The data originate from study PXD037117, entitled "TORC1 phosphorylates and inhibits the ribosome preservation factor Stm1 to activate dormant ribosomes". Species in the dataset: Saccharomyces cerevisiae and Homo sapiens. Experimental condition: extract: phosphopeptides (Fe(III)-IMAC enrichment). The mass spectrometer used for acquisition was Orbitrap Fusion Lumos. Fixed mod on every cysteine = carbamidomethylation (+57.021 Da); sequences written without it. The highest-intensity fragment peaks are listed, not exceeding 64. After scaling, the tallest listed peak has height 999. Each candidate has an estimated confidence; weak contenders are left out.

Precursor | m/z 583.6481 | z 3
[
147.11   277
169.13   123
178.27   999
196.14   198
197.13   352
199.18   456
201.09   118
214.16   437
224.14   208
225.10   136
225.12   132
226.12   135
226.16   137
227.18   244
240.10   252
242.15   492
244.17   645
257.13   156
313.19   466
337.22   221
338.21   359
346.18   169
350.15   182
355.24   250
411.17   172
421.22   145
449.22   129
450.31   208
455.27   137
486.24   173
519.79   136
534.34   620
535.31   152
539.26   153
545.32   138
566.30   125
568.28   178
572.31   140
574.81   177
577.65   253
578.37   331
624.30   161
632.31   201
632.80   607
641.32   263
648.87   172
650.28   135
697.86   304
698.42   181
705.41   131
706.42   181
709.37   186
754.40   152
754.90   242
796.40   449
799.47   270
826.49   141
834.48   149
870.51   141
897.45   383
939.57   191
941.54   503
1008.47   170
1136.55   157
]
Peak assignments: 147.11 y1, 244.17 y2, 411.17 y3, 539.26 y4, 709.37 y6, 796.40 y7, 897.45 y8, 641.32 y11++, 697.86 y12++, 754.40 y13++, 242.15 b2, 355.24 b3, 226.16 y2-H2O, 313.19 y3-H3PO4, 698.42 y7-H3PO4, 799.47 y8-H3PO4, 1008.47 y9-NH3, 1136.55 y10-NH3, 568.28 y10-H2O++, 632.31 y11-H2O++, 632.80 y11-NH3++, 648.87 y12-H3PO4++, 705.41 y13-H3PO4++, 224.14 b2-H2O, 225.12 b2-NH3, 337.22 b3-H2O, 338.21 b3-NH3, 450.31 b4-H2O, 578.37 b5-H2O, 706.42 b6-H2O, 834.48 b7-H2O, 214.16 a2, 577.65 p-H2O+++, 199.18 internal-LL-CO, 227.18 internal-LL, 257.13 internal-QQ, 486.24 internal-QQQT, 754.90 y13++ M+1
Top hit: QLLLQQQTSGLKS[Phospho]PK (firm, 99%)
Mods: phosphorylation on S13; Share of listed intensity explained: 63%; Cleavages seen: 10 of 14